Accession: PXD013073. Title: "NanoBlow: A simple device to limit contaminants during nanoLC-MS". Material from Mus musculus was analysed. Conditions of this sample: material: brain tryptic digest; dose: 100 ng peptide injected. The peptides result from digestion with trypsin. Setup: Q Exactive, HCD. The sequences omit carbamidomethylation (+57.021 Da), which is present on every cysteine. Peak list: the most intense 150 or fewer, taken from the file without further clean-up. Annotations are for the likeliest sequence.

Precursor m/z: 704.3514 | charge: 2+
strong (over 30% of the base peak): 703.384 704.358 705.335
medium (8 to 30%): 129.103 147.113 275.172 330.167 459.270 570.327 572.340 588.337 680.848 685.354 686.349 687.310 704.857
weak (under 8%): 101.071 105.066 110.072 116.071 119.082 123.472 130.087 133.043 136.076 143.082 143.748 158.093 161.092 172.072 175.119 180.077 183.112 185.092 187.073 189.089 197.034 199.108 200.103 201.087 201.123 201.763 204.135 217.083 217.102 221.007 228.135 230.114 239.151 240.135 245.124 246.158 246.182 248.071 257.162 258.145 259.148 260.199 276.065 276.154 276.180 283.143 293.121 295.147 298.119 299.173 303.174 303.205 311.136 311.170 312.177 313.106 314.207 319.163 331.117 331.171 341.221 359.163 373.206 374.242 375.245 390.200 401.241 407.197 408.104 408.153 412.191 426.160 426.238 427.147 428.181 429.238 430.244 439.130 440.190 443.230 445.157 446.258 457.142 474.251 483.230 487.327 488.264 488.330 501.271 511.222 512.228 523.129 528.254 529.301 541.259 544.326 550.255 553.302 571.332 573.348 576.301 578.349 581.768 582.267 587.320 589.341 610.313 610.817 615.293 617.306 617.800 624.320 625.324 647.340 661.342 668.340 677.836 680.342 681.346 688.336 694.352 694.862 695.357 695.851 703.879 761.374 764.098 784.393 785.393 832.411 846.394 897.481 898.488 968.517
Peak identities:
mz,ion
147.113,y1 +K
246.182,y2 +V
303.205,y3 +G
576.301,y6 +GSE
647.340,y7 +A
784.393,y8 +H
897.481,y9 +L
968.517,y10 +A
553.302,y11++ +H
610.313,y13++ +GG
189.089,b2 +ST
440.190,b5 +GGH
511.222,b6 +A
624.320,b7 +L
761.374,b8 +H
832.411,b9 +A
581.768,b13++
129.103,y1-H2O
130.087,y1-NH3
501.271,y5-H2O
161.092,a2
483.230,a6
695.357,prec-H2O++
704.358,prec++
110.072,imm H
512.228,b6 isotope
582.267,b13++ isotope
610.817,y13++ isotope
704.857,prec++ isotope
785.393,y8 isotope
898.488,y9 isotope
Call: STGGHALHAGSEGVK 99%
Modified residues: none
Chemical formula: C58H94N20O21
Precursor error: -1.4 ppm
Backbone bonds with an ion: 10 of 14
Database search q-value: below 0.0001
Species: Mus musculus
Order taken from the database: S1-T2, G10-E12